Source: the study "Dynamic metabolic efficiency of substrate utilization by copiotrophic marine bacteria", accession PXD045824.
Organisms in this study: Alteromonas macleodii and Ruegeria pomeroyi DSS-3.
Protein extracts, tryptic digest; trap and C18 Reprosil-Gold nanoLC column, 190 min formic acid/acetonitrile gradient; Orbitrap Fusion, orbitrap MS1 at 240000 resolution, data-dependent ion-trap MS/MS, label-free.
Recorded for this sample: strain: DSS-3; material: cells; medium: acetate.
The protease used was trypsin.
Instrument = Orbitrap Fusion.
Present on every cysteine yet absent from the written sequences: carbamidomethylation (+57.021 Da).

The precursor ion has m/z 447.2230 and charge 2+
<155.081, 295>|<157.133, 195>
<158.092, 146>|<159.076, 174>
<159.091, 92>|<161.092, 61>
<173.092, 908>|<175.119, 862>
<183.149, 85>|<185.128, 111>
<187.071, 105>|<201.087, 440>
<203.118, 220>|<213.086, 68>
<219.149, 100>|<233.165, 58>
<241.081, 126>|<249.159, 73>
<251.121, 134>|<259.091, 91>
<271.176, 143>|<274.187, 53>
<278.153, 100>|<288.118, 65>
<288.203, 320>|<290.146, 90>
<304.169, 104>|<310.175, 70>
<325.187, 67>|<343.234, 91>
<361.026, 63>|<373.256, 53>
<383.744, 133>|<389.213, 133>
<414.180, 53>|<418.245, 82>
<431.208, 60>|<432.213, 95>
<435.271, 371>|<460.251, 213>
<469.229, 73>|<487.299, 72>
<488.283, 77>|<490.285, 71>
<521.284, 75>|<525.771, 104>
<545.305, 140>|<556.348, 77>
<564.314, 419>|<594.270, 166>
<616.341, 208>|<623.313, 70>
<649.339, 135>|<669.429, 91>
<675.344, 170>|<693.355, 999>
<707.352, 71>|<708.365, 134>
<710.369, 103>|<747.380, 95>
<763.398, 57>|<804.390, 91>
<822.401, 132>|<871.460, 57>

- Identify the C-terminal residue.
  R, arginine.

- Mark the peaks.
  175.119 (y1); 288.203 (y2); 435.271 (y3); 564.314 (y4); 693.355 (y5); 822.401 (y6); 201.087 (b2); 158.092 (y1-NH3); 271.176 (y2-NH3); 418.245 (y3-NH3); 675.344 (y5-H2O); 804.390 (y6-H2O); 173.092 (a2); 241.081 (int(EE-H2O)); 259.091 (int(EE))

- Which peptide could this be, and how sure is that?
  1. AEEEFLR: very high